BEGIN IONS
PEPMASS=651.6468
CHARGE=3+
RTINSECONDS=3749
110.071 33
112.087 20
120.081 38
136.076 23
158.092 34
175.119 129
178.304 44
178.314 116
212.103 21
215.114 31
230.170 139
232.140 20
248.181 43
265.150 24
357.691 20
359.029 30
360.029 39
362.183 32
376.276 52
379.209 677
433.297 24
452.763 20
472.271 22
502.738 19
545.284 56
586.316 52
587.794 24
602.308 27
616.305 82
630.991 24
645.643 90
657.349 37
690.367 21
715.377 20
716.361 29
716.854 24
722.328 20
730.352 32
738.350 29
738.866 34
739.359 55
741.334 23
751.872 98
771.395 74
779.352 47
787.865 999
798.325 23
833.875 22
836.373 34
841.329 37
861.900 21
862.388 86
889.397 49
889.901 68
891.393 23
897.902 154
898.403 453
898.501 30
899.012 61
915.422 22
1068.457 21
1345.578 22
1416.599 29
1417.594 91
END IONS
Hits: not identified
Neutral mass: 1951.919 Da

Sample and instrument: The material is from Arabidopsis thaliana. Cleavage enzyme: trypsin. Fragmentation was carried out by HCD, with Orbitrap Fusion Lumos as the instrument.